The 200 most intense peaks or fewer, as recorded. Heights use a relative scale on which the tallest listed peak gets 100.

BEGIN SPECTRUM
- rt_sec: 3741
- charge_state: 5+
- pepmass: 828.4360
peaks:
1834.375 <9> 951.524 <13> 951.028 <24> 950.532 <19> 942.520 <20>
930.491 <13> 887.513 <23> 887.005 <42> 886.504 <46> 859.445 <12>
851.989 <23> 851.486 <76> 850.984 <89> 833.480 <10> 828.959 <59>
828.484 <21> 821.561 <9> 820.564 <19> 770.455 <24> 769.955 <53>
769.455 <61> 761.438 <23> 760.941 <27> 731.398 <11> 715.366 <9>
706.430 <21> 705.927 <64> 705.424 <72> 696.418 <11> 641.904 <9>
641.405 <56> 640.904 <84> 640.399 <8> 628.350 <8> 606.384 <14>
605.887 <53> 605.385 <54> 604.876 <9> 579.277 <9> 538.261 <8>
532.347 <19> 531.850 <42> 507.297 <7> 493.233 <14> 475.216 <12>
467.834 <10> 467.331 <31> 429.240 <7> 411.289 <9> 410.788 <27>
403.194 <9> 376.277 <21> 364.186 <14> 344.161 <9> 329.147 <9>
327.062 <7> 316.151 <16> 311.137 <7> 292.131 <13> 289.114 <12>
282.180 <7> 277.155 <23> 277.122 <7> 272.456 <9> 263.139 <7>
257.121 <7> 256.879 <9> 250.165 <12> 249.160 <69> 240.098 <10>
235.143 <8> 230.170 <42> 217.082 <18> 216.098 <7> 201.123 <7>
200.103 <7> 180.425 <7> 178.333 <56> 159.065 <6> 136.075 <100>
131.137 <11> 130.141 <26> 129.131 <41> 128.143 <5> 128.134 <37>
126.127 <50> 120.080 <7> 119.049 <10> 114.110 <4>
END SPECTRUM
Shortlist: {"YLSEVASGDNK[TMT6plex]QTTVSNSQQAYQEAFEISK[TMT6plex]K[TMT6plex]": "90%"}
PTMs: a TMT 6/10/11-plex tag on K11, a TMT 6/10/11-plex tag on K30 and a TMT 6/10/11-plex tag on K31; Elemental formula: C172[13C]12H292N43[15N]3O61; Calculated mass: 4137.1475 Da; Matched intensity: 81%; Backbone bonds with an ion: 14 of 30; Protein: 14-3-3 protein beta/alpha (YWHAB, P31946); Position in protein: 130-160; Observed mass: 4137.144 Da; Stretches of unproven order: Y1-L2, V5-Q19, S29-K30
Identified fragments: 120.080 imm F; 126.127 tag reporter; 128.134 tag reporter; 128.143 tag reporter; 129.131 tag reporter; 130.141 tag reporter; 131.137 tag reporter; 136.075 imm Y; 200.103 int. QA; 201.123 int. LS; 216.098 int. SQ; 217.082 int. SE; 230.170 tag ion; 249.160 a2; 250.165 a2 13C; 277.155 b2; 289.114 int. SNS; 292.131 int. YQ; 311.137 int. QEA-H2O; 316.151 int. SEV; 329.147 int. QEA; 364.186 b3; 376.277 y1; 410.788 y3++; 411.289 y3++ 13C; 467.331 y4++; 467.834 y4++ 13C; 475.216 b4-H2O; 493.233 b4; 531.850 y5++; 532.347 y5++ 13C; 605.385 y6++; 605.887 y6++ 13C; 606.384 y6++ 13C2; 640.904 y7++; 641.405 y7++ 13C; 641.904 y7++ 13C2; 696.418 y8-H2O++; 705.424 y8++; 705.927 y8++ 13C; 706.430 y8++ 13C2; 760.941 y9-NH3++; 761.438 y9-NH3++ 13C; 769.455 y9++; 769.955 y9++ 13C; 770.455 y9++ 13C2; 820.564 y3; 821.561 y3 13C; 850.984 y10++; 851.486 y10++ 13C; 851.989 y10++ 13C2; 886.504 y11++; 887.005 y11++ 13C; 887.513 y11++ 13C2; 950.532 y12++; 951.028 y12++ 13C; 951.524 y12++ 13C2

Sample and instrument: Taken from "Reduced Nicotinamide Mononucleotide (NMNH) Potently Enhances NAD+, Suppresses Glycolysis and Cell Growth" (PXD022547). The sample material stems from Homo sapiens. Sample details: material: cultured cells. Cleaved with trypsin. The fragmentation method was HCD, and the measurements were made on Orbitrap Fusion Lumos.